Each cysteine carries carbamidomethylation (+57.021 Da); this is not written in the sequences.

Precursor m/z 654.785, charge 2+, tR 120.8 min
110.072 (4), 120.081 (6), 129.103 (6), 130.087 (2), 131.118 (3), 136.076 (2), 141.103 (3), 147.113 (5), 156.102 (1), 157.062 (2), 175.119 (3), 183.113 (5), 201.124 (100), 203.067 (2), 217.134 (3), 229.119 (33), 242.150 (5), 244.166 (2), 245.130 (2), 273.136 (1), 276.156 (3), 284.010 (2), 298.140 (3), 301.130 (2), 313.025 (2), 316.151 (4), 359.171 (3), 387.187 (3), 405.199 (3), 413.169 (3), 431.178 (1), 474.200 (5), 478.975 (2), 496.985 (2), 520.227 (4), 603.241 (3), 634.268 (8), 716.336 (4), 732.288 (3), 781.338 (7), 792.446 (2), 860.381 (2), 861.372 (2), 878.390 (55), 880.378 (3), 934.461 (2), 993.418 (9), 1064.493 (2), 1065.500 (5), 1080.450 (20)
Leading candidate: DLSDPFNDEEK
Chance of being right: 99%
Theoretical neutral mass: 1307.5517 Da | Bonds covered: 9 of 10 | Residues whose order the peaks leave open: D1-L2
Annotated peaks: 120.081 imm. F, 129.103 y1-18, 130.087 y1-17, 147.113 y1, 201.124 a2, 203.067 internal SD, 217.134 internal PF-28, 229.119 b2, 245.130 internal PF, 276.156 y2, 298.140 b3-18, 316.151 b3, 359.171 internal PFN, 387.187 y3-18, 405.199 y3, 413.169 b4-18, 431.178 b4, 474.200 internal DPFN, 520.227 y4, 603.241 internal PFNDE, 634.268 y5, 732.288 internal PFNDEE, 781.338 y6, 860.381 y7-18, 861.372 y7-17, 878.390 y7, 993.418 y8, 1080.450 y9

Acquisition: The biological source of the sample is Homo sapiens. Sample details: strain: HEK293T; material: cells; method: Q Exactive, data-dependent MS/MS. The protease used was trypsin. Precursors were fragmented using HCD.